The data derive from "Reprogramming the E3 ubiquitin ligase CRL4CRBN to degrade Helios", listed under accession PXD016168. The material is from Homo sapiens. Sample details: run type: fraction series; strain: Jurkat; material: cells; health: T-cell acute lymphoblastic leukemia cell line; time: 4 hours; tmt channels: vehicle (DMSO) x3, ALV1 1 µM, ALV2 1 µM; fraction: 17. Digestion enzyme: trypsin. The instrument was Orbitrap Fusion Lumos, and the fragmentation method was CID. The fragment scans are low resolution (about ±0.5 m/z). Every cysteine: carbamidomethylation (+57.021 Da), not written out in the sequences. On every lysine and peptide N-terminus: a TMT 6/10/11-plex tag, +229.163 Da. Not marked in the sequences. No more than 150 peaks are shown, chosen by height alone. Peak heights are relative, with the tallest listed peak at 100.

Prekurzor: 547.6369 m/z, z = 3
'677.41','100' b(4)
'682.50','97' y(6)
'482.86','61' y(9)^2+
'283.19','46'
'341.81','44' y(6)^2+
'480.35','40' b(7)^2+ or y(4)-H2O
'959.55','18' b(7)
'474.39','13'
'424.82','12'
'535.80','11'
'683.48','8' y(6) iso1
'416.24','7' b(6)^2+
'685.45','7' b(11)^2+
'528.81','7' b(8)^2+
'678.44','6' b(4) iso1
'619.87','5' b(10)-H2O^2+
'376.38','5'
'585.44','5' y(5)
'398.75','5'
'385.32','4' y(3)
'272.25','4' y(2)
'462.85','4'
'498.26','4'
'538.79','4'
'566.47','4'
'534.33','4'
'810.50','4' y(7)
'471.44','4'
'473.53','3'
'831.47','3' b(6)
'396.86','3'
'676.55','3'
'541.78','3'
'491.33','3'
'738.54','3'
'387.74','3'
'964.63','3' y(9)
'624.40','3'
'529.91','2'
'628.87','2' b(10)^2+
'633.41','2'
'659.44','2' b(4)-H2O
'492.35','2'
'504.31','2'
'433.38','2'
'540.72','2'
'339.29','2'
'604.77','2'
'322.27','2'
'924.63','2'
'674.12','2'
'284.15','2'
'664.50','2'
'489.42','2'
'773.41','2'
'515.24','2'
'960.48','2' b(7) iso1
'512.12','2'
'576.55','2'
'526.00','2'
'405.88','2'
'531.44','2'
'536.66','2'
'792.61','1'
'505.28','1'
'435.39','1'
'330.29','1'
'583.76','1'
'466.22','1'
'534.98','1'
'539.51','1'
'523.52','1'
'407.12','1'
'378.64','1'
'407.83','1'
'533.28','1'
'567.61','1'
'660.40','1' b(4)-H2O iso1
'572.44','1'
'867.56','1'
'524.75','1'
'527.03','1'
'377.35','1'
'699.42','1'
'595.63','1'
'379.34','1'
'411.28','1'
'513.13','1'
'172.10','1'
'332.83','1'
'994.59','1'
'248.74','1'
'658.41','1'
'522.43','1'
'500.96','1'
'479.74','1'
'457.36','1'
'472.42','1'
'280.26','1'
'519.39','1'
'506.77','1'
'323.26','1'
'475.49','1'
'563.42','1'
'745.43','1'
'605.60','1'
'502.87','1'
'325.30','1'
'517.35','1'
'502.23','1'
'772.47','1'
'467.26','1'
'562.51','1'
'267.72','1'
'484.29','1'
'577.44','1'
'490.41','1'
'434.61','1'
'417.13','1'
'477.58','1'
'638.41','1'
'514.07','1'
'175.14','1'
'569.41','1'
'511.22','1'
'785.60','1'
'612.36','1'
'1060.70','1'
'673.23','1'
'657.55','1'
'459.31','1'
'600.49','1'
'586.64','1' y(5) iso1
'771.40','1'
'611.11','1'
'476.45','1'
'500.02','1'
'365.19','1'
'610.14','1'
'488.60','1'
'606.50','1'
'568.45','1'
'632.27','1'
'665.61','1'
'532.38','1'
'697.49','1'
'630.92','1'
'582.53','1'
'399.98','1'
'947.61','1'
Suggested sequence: FDGQPGQPSLLPR
Reliability: 99%
Chemical formula: C71[13C]4H118N19[15N]O21
Intensity explained: 63%
Bond coverage: 6 of 12
Measured neutral mass: 1639.889 Da
Residues whose order the peaks leave open: F1-Q4, P5-G6, S9-L10, P12-R13